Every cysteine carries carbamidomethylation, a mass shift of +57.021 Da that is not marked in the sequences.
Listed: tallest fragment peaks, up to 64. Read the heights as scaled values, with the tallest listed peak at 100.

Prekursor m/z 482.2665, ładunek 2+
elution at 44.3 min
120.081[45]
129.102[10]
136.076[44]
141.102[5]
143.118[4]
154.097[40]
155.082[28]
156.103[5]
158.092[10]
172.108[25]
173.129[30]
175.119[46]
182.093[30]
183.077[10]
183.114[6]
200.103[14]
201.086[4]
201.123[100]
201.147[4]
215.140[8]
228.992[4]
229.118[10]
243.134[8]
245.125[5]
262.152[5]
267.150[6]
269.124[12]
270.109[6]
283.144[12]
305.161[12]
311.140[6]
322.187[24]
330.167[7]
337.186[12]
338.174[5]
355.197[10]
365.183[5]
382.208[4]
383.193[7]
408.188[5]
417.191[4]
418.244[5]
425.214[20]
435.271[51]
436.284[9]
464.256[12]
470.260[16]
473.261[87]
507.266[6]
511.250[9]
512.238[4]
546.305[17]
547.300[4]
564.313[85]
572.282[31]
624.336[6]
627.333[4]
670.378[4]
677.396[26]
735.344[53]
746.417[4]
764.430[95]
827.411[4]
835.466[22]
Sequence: QASLELFR
Probability: 99%
Elemental formula: C43H70N12O13
Calculated mass: 962.5185 Da
Error: -0.1 ppm
Matched intensity: 67%
Backbone bonds with an ion: 7 of 7
Measured neutral mass: 962.518 Da
Order not fixed by the main ion series: none
Matched peaks:
120.081[45] (Imm-F)
129.102[10] (?)
136.076[44] (?)
141.102[5] (?)
143.118[4] (?)
154.097[40] (?)
155.082[28] (?)
156.103[5] (?)
158.092[10] (y1-NH3)
172.108[25] (a2)
173.129[30] (int(SL-CO))
175.119[46] (y1)
182.093[30] (b2-H2O)
183.077[10] (b2-NH3)
183.114[6] (int(SL-H2O))
200.103[14] (b2)
201.086[4] (?)
201.123[100] (int(SL))
201.147[4] (?)
215.140[8] (int(LE-CO))
228.992[4] (?)
229.118[10] (?)
243.134[8] (int(LE))
245.125[5] (?)
262.152[5] (?)
267.150[6] (?)
269.124[12] (b3-H2O)
270.109[6] (b3-NH3)
283.144[12] (?)
305.161[12] (y2-NH3)
311.140[6] (?)
322.187[24] (y2)
330.167[7] (int(SLE))
337.186[12] (?)
338.174[5] (?)
355.197[10] (?)
365.183[5] (?)
382.208[4] (b4-H2O)
383.193[7] (b4-NH3)
408.188[5] (?)
417.191[4] (?)
418.244[5] (?)
425.214[20] (?)
435.271[51] (y3)
436.284[9] (?)
464.256[12] (?)
470.260[16] (?)
473.261[87] (parent-H2O++)
507.266[6] (?)
511.250[9] (b5-H2O)
512.238[4] (b5-NH3)
546.305[17] (y4-H2O)
547.300[4] (?)
564.313[85] (y4)
572.282[31] (?)
624.336[6] (b6-H2O)
627.333[4] (?)
670.378[4] (?)
677.396[26] (y5)
735.344[53] (?)
746.417[4] (y6-H2O)
764.430[95] (y6)
827.411[4] (?)
835.466[22] (y7)

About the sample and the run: The sample: organism: Metallosphaera javensis and Candidatus Micrarchaeota ARM-1; material: whole cells; treatment: co-culture with symbiont ARM-1. Digestion protease: trypsin. Acquisition: HCD on Orbitrap Exploris 480.